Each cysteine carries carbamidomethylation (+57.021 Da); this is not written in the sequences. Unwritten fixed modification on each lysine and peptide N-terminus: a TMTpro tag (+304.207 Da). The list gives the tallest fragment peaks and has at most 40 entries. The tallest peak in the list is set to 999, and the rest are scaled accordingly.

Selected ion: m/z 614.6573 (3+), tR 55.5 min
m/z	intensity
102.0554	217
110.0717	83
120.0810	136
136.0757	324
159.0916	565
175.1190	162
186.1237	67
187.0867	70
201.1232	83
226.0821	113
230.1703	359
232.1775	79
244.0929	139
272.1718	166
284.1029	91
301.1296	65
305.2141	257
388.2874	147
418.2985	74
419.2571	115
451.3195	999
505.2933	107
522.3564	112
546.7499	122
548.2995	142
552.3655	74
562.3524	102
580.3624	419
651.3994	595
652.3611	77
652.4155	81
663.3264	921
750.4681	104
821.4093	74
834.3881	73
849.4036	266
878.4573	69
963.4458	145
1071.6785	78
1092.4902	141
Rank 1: NEDWNEVAEK, 0.99
Modifications: only the fixed ones
Formula: C68[13C]14H126N16[15N]4O27
Calculated monoisotopic mass: 1840.9452 Da
Mass error: +2.6 ppm
Backbone bonds with an ion: 9 of 9
Measured neutral mass: 1840.950 Da
Peak labels: y1 (451.3195), y2 (580.3624), y3 (651.3994), y4 (750.4681), b1 (419.2571), b2 (548.2995), b3 (663.3264), b4 (849.4036), b5 (963.4458), b6 (1092.4902), y2-H2O (562.3524), a4 (821.4093), internal-NE-H2O (226.0821), internal-NE (244.0929), internal-WN (301.1296), imm. E (102.0554), imm. W (159.0916), intact tag (305.2141)

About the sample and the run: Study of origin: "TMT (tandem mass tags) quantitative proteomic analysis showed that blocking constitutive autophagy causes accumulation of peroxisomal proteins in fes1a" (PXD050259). The sample material stems from Arabidopsis thaliana. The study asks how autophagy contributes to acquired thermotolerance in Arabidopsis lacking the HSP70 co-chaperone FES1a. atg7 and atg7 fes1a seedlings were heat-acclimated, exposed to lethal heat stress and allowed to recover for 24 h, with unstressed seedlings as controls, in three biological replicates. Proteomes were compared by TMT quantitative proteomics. Experimental condition: material: seedlings; medium: MS solid medium. Digestion of the proteins employed trypsin. Fragmentation: HCD; instrument: Q Exactive HF.